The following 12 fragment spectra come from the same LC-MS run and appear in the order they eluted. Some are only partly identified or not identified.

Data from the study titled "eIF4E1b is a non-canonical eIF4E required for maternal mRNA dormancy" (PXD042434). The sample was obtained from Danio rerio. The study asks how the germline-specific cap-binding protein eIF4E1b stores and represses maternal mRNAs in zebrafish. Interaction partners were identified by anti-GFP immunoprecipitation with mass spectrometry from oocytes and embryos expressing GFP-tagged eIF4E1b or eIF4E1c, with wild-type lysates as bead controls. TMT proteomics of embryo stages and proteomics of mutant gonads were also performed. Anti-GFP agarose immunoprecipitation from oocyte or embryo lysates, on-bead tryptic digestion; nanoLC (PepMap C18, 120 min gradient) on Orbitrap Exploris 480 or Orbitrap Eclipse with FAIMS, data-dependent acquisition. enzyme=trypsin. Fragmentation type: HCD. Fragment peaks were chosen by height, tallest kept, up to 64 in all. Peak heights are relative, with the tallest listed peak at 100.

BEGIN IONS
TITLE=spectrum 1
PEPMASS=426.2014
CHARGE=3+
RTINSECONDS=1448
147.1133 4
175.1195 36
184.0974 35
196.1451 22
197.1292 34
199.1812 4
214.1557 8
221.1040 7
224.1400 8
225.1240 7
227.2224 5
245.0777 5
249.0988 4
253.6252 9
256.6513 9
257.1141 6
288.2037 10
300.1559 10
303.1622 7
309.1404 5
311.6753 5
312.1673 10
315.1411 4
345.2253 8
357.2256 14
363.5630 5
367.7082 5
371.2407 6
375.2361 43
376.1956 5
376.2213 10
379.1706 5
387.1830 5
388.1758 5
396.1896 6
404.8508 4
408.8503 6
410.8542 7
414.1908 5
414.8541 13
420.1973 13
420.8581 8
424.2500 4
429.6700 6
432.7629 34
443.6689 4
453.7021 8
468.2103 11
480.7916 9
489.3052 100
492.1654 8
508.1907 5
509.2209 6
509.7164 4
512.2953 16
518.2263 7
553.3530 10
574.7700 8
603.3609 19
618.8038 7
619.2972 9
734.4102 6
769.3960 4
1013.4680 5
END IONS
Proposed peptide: QLEDEQHSLR and a sodium ion in place of a proton (+21.982 Da), position not fixed by the fragments
Probability: 90%
Source protein: Myosin-9 isoform X1 (myh9b, A0AC58J082)
Fragment assignments: y1 175.1195 | a2 214.1557 | b2-18 224.1400 | b2-17 225.1240 | y4^2 256.6513 | y2 288.2037 | y5-18^2 311.6753 | y5-17^2 312.1673 | y3-18 357.2256 | y3 375.2361 | y6-18^2 376.1956 | p-18^3 420.1973 | y8-18^2 509.2209 | y8-17^2 509.7164 | y4 512.2953 | y8^2 518.2263 | y9^2 574.7700 | y6 769.3960

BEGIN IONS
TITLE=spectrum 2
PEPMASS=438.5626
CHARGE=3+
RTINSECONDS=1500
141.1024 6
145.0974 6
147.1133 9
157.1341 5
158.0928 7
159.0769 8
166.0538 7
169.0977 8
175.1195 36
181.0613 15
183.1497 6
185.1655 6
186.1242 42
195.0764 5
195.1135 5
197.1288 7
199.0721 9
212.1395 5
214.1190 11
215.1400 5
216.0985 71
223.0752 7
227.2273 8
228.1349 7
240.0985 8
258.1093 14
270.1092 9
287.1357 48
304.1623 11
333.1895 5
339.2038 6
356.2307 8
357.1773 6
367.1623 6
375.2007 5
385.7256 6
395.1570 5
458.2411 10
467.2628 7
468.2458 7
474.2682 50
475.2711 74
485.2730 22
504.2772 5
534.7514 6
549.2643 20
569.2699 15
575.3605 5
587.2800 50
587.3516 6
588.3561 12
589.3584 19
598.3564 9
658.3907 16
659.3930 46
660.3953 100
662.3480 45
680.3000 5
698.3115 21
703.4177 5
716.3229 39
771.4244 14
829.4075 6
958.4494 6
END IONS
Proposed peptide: KVQELEET(-18.01)AER
Probability: 80%
Could also be: KVQELEE(-18.01)TAER (5%)
The doubt is over which residue is modified.
Source protein: Ribosome-binding protein 1a (rrbp1a, B8A4D7)
Fragment assignments, taking the likeliest candidate: y1-17 158.0928 | y1 175.1195 | y2-17 287.1357 | y2 304.1623 | b3-17 339.2038 | b3 356.2307 | int. VQE 357.1773 | y3 375.2007 | y4 458.2411 | b4-18 467.2628 | b4-17 468.2458 | b4 485.2730 | y9-18^2 534.7514 | y5-18 569.2699 | y5 587.2800 | b5 598.3564 | y6-18 698.3115 | y6 716.3229 | y7 829.4075 | y8 958.4494

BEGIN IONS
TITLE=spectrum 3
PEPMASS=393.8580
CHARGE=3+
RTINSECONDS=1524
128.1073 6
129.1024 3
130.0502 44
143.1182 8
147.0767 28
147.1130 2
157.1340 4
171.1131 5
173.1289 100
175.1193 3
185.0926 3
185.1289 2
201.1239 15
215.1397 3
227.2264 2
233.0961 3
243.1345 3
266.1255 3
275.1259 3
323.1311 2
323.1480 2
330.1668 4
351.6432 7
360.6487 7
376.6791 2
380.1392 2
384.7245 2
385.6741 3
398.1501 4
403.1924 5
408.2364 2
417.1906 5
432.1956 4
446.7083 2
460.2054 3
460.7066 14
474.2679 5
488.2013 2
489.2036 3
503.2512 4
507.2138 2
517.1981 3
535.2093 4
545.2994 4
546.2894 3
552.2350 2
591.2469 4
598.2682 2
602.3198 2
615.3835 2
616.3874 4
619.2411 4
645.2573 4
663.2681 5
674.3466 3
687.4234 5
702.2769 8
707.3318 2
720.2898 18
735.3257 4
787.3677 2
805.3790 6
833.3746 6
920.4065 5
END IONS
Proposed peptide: SIEMHHQGLQ
Probability: 99%
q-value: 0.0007; Source protein: Elongation factor 1-alpha (eef1a1l3, Q7ZWA1); Termini: one end was not made by the enzyme
Fragment assignments: y1-17 130.0502 | int. GL-28 143.1182 | y1 147.0767 | int. GL 171.1131 | a2 173.1289 | b2 201.1239 | y2-17 243.1345 | int. HQ 266.1255 | int. HH 275.1259 | int. HQG 323.1480 | b3 330.1668 | int. EMH-18 380.1392 | int. EMH 398.1501 | y7-17^2 417.1906 | b7^2 432.1956 | int. HHQG 460.2054 | b8^2 460.7066 | int. EMHH 535.2093 | b5 598.2682 | a6 707.3318 | b6 735.3257 | y7-17 833.3746 | b8 920.4065

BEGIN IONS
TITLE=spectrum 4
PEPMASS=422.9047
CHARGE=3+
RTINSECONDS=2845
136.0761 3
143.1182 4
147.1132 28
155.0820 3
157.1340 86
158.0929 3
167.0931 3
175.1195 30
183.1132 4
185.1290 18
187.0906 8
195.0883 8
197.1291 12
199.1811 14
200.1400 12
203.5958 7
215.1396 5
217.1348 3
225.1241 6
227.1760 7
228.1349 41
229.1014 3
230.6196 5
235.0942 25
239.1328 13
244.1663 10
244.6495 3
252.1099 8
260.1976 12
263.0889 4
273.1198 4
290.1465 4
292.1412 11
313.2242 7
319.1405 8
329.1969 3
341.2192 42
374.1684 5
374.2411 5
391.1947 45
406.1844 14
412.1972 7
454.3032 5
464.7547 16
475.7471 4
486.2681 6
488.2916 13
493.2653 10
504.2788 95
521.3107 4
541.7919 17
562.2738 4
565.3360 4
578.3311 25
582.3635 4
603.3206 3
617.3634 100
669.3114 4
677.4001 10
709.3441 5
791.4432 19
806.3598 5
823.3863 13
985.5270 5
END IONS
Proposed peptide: ALPGHNVGFNIK
Probability: 99%
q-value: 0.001; Source protein: Elongation factor 1-alpha (eef1a1l3, Q7ZWA1); Termini: one end was not made by the enzyme
Fragment assignments: y1 147.1132 | a2 157.1340 | b2 185.1290 | y2 260.1976 | int. PGH 292.1412 | int. GFN 319.1405 | y3 374.2411 | int. PGHN 406.1844 | y8^2 464.7547 | y9^2 493.2653 | y4-17 504.2788 | y4 521.3107 | y10^2 541.7919 | int. PGHNVG 562.2738 | y5 578.3311 | y6 677.4001 | y7 791.4432 | y9 985.5270

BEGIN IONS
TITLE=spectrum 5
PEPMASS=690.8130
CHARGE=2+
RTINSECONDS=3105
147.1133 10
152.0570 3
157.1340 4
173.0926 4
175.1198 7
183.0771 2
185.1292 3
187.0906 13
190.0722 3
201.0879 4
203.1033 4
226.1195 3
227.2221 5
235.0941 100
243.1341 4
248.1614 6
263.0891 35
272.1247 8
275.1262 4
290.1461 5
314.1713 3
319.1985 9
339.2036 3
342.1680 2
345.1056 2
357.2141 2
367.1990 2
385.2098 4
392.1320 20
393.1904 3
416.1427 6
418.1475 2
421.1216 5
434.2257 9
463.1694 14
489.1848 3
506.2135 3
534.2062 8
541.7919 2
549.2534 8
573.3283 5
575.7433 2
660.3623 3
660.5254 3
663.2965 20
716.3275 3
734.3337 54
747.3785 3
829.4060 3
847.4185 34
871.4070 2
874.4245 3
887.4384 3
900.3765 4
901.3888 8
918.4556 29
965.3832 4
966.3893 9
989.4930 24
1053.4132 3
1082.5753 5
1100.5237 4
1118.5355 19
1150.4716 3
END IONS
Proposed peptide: C[+45.9877]IEAAIANDDATK
Probability: 90%
Fragment assignments: y1 147.1133 | int. AI-28 157.1340 | int. AT 173.0926 | int. EA-18 183.0771 | int. AI 185.1292 | int. EA 201.0879 | a2 235.0941 | int. IE 243.1341 | y2 248.1614 | b2 263.0891 | int. EAA 272.1247 | int. IEA 314.1713 | y3 319.1985 | int. NDD 345.1056 | int. IEAA 385.2098 | b3 392.1320 | int. ANDD 416.1427 | y4 434.2257 | b4 463.1694 | a5 506.2135 | b5 534.2062 | y5 549.2534 | y6 663.2965 | y7-18 716.3275 | y7 734.3337 | y8-18 829.4060 | y8 847.4185 | y9 918.4556 | y10 989.4930 | y11-18 1100.5237 | y11 1118.5355

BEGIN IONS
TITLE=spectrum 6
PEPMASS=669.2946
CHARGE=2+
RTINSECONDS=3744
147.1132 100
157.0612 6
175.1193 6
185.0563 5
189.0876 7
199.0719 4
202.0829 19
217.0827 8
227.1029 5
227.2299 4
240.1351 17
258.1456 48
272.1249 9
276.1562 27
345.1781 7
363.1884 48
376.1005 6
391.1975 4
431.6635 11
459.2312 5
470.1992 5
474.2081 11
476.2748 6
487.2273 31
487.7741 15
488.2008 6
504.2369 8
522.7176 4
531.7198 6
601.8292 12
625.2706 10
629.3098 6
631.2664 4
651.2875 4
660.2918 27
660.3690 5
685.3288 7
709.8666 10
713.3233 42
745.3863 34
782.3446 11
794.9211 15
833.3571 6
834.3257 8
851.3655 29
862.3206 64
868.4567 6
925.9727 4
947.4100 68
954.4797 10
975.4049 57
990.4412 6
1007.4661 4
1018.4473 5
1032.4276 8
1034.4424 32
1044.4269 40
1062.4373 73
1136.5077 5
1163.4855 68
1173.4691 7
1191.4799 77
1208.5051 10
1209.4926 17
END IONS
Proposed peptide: SNERPEC[+45.9877]LSEK
Probability: 90%
Source protein: Eukaryotic translation initiation factor 4E transporter isoform X1 (eif4enif1, A0AC58JRD3)
Fragment assignments: y1 147.1132 | b2-17 185.0563 | int. SE-28 189.0876 | int. SE-18 199.0719 | b2 202.0829 | int. SE 217.0827 | int. PE 227.1029 | y2-18 258.1456 | y2 276.1562 | y3-18 345.1781 | y3 363.1884 | int. PEC[+45.9877] 376.1005 | b7^2 431.6635 | a4 459.2312 | b4-17 470.1992 | y4 476.2748 | b4 487.2273 | b8^2 488.2008 | y8^2 504.2369 | b9-18^2 522.7176 | b9^2 531.7198 | y5 625.2706 | p-18^2 660.2918 | a6 685.3288 | b6 713.3233 | y7-18 833.3571 | a7 834.3257 | y7 851.3655 | b7 862.3206 | a8 947.4100 | b8 975.4049 | y8-17 990.4412 | y8 1007.4661 | a9 1034.4424 | b9-18 1044.4269 | b9 1062.4373 | y9 1136.5077 | a10 1163.4855 | b10-18 1173.4691 | b10 1191.4799

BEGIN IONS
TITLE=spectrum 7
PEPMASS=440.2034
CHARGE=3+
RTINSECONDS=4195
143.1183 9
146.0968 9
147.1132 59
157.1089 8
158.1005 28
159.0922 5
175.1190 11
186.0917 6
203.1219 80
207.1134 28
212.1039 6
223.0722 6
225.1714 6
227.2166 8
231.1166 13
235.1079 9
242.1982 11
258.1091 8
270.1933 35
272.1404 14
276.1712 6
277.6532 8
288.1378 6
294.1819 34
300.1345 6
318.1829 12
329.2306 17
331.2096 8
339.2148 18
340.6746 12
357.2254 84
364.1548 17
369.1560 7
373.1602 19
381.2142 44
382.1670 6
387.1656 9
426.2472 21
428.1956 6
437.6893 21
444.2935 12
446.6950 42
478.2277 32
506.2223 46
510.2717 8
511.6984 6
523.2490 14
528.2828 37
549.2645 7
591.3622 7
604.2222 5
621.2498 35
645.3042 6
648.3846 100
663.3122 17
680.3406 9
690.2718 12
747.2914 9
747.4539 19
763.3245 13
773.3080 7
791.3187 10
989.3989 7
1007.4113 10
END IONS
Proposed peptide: RLSC[+45.9877]DS[-18.0106]TFSFK
Probability: 20%
Could also be: RLSC[+45.9877]DST[-18.0106]FSFK (20%)
The doubt is over which residue is modified.
Fragment assignments, taking the likeliest candidate: y1 147.1132 | int. FS-28 207.1134 | int. FS 235.1079 | a2 242.1982 | b2 270.1933 | y2-18 276.1712 | y2 294.1819 | a3 329.2306 | b3-18 339.2148 | y6-18^2 340.6746 | b3 357.2254 | y3 381.2142 | a4 478.2277 | b4 506.2223 | y4-18 510.2717 | y4 528.2828 | b5-17 604.2222 | b5 621.2498 | y6-18 680.3406 | b6 690.2718 | a7 763.3245 | b7-18 773.3080 | b7 791.3187 | b9-18 1007.4113

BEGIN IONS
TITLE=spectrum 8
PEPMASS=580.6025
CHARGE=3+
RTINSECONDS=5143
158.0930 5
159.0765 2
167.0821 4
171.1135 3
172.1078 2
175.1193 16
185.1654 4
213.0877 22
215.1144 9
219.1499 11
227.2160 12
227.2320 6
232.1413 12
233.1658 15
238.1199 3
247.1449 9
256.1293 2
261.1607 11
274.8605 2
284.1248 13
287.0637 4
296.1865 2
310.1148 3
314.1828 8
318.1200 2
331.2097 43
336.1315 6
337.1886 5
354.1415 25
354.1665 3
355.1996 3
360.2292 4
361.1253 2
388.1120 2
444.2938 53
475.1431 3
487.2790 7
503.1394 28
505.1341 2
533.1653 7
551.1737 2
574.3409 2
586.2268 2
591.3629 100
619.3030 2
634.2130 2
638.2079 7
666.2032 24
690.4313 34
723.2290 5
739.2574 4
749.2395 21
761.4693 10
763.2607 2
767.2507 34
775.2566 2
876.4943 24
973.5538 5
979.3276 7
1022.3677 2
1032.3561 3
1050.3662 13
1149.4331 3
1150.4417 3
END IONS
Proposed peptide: DTHC[+45.9877]YTPN[+0.9840]AVFIVGR
Probability: 90%
Fragment assignments: y1-17 158.0930 | int. AV 171.1135 | y1 175.1193 | int. PN[+0.9840] 213.0877 | y2-17 215.1144 | int. VF-28 219.1499 | y2 232.1413 | int. FI-28 233.1658 | int. VF 247.1449 | int. FI 261.1607 | int. PN[+0.9840]A 284.1248 | int. HC[+45.9877] 287.0637 | y5^2 296.1865 | y3-17 314.1828 | y3 331.2097 | b3-18 336.1315 | b3 354.1415 | int. VFI 360.2292 | int. THC[+45.9877] 388.1120 | y4 444.2938 | a4 475.1431 | y9^2 487.2790 | b4 503.1394 | int. THC[+45.9877]Y 551.1737 | y5-17 574.3409 | y5 591.3629 | a5 638.2079 | b5 666.2032 | y6 690.4313 | a6 739.2574 | b6-18 749.2395 | y7 761.4693 | b6 767.2507 | y8 876.4943 | y9 973.5538 | b8 979.3276 | a9 1022.3677 | b9-18 1032.3561 | b9 1050.3662 | b10 1149.4331 | b10 iso1 1150.4417

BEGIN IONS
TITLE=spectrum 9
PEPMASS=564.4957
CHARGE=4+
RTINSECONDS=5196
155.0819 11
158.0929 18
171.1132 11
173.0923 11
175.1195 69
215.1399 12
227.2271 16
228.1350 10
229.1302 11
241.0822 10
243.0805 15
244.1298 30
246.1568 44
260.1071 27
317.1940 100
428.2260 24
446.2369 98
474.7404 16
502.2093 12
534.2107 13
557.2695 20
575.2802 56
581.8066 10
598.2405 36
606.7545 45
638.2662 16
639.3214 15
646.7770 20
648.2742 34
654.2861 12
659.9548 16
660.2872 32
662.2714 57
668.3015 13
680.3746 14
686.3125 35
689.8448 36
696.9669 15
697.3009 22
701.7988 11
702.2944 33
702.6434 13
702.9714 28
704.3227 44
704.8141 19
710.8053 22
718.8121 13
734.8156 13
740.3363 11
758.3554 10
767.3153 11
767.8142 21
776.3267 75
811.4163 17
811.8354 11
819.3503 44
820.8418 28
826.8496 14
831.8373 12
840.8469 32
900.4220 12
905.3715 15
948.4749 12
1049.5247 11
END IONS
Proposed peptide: MQQNIGDLEQQLDEEEAAR with a calcium ion in place of two protons (+37.947 Da) (unlocalised)
Probability: 90%
Source protein: Myosin-9a isoform X1 (myh9a, A0A8M2BD16)
Fragment assignments: y1-17 158.0929 | int. IG 171.1132 | y1 175.1195 | int. NI 228.1350 | y2-17 229.1302 | b2-17 243.0805 | y2 246.1568 | b2 260.1071 | y3 317.1940 | y4-18 428.2260 | y4 446.2369 | b4 502.2093 | y5-18 557.2695 | y5 575.2802 | y6-18 686.3125 | y6 704.3227 | y12^2 734.8156 | y14-18^2 811.8354 | y7 819.3503 | y14^2 820.8418 | b8 900.4220

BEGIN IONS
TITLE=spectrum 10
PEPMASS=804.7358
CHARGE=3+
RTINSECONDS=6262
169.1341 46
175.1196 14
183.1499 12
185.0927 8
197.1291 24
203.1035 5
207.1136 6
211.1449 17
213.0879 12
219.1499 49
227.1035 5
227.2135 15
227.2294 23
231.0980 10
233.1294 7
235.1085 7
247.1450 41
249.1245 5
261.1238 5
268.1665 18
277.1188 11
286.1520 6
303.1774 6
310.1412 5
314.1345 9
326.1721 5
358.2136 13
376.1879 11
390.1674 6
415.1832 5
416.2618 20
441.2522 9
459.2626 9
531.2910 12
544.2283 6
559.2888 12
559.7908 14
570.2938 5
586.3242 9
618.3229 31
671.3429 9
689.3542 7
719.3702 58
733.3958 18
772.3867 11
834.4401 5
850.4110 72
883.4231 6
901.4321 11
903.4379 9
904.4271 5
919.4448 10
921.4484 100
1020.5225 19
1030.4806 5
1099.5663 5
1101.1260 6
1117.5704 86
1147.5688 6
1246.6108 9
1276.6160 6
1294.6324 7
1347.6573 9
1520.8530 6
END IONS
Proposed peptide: VFEPLFTTETEPVAMTSDIQR isolated at M+1
Probability: 99%
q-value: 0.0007; Source protein: Uncharacterized protein si:dkey-88l16.3 isoform X1 (si:dkey-88l16.3, A0AC58GLH5)
Fragment assignments: int. PV-28 169.1341 | y1 175.1196 | int. PL-28 183.1499 | int. TT-18 185.0927 | int. PV 197.1291 | int. TT 203.1035 | int. PL 211.1449 | int. TE-18 213.0879 | a2 219.1499 | int. EP 227.1035 | int. TE 231.0980 | b2 247.1450 | int. FT 249.1245 | int. PVA 268.1665 | int. FE 277.1188 | y2-17 286.1520 | y2 303.1774 | int. EPV 326.1721 | int. PLF 358.2136 | b3 376.1879 | y3 416.2618 | int. PLFT 459.2626 | y4 531.2910 | y10^2 559.2888 | y10^2 iso1 559.7908 | b5 586.3242 | y5 618.3229 | int. PLFTTE 689.3542 | y6 719.3702 | b6 733.3958 | b7 834.4401 | y7 850.4110 | y8-18 903.4379 | y8-17 904.4271 | y8 921.4484 | y9 1020.5225 | y10-18 1099.5663 | y10 1117.5704 | b10-18 1147.5688 | y11 1246.6108 | b11-18 1276.6160 | b11 1294.6324 | y12 1347.6573

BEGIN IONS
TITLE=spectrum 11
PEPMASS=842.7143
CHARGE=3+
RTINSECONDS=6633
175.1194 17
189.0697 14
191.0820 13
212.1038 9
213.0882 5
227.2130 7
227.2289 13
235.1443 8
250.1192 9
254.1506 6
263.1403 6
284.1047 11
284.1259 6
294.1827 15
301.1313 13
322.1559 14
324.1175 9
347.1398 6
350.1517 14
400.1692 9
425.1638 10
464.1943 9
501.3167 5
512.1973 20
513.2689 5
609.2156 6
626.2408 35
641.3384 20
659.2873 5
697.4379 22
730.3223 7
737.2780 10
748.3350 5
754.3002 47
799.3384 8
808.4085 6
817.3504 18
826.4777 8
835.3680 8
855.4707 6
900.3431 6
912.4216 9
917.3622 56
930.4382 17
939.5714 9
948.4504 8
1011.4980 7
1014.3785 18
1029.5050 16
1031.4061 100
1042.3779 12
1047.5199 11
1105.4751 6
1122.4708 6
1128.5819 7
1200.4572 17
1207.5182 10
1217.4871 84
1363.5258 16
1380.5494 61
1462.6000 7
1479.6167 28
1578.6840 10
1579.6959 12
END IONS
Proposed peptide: GMGTASTAASIVVYWNYQNSTC[+45.9877]R
Probability: 90%
Source protein: Protease 1 (P15636)
Fragment assignments: y1 175.1194 | b2 189.0697 | y3^2 213.0882 | int. VY-28 235.1443 | int. VY 263.1403 | int. WN 301.1313 | int. YW-28 322.1559 | y2 324.1175 | b4 347.1398 | int. YW 350.1517 | b5-18 400.1692 | y3 425.1638 | int. YWN 464.1943 | y4 512.1973 | y5-17 609.2156 | y5 626.2408 | b8-18 659.2873 | b9-18 730.3223 | y6-17 737.2780 | b9 748.3350 | y6 754.3002 | b10-18 817.3504 | b10 835.3680 | y7-17 900.3431 | y7 917.3622 | b11-18 930.4382 | b11 948.4504 | y8-17 1014.3785 | b12-18 1029.5050 | y8 1031.4061 | b12 1047.5199 | b13-18 1128.5819 | y9-17 1200.4572 | y9 1217.4871 | y10-17 1363.5258 | y10 1380.5494 | y11-17 1462.6000 | y11 1479.6167 | y12 1578.6840 | y12 iso1 1579.6959

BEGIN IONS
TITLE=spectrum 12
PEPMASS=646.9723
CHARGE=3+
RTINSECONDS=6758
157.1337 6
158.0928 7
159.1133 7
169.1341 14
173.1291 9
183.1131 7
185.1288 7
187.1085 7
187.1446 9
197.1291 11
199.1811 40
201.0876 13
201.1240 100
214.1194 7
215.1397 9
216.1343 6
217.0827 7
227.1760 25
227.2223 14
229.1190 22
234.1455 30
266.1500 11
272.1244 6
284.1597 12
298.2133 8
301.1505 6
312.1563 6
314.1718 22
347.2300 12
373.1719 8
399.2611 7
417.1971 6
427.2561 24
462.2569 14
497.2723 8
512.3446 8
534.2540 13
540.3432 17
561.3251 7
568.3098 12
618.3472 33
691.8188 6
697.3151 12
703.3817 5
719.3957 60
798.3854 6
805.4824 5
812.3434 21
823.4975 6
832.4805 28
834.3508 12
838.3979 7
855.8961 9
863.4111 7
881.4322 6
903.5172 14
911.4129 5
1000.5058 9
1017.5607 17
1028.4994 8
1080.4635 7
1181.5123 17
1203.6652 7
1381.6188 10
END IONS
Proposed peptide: unknown